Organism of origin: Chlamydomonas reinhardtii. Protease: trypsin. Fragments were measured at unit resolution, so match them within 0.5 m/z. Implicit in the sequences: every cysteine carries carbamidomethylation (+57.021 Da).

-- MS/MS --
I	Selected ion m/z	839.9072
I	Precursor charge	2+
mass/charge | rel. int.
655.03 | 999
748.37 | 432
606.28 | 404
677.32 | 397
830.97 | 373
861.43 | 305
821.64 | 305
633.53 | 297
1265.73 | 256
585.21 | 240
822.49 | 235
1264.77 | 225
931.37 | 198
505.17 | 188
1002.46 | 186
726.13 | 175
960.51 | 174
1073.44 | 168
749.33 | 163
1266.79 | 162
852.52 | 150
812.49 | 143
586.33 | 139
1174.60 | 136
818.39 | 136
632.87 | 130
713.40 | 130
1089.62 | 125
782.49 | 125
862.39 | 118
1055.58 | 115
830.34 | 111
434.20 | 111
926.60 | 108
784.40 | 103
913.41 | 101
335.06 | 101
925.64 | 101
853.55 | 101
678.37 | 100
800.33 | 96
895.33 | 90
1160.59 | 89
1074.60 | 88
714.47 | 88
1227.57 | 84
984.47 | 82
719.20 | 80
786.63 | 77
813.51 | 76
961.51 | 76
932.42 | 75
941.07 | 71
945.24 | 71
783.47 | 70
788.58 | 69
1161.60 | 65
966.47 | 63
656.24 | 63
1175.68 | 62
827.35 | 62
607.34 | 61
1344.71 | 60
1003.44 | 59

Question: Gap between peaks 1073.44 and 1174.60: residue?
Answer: The two peaks differ by 101.16; this matches threonine (T), residue mass 101.05.

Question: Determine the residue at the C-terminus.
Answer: Residue: arginine (R).

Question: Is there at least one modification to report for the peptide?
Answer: None to report.

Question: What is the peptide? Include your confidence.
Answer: GSTSGEAEVLAATAVCR
Estimated probability: 0.99

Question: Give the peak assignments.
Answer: 335.06 [y2], 434.20 [y3], 505.17 [y4], 606.28 [y5], 677.32 [y6], 748.37 [y7], 861.43 [y8], 960.51 [y9], 1089.62 [y10], 1160.59 [y11], 719.20 [b8], 818.39 [b9], 931.37 [b10], 1002.46 [b11], 1073.44 [b12], 1174.60 [b13], 1344.71 [b15], 800.33 [b9-H2O], 913.41 [b10-H2O], 984.47 [b11-H2O], 1055.58 [b12-H2O], 1227.57 [b14-H2O], 830.97 [prec-H2O²⁺], 607.34 [y5 iso1], 678.37 [y6 iso1], 749.33 [y7 iso1], 862.39 [y8 iso1], 932.42 [b10 iso1], 961.51 [y9 iso1], 1003.44 [b11 iso1], 1074.60 [b12 iso1], 1161.60 [y11 iso1], 1175.68 [b13 iso1]

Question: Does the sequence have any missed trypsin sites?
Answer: Zero.

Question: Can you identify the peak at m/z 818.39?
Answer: m/z 818.39 = b9; the first 9 residues (GSTSGEAEV), charge 1+.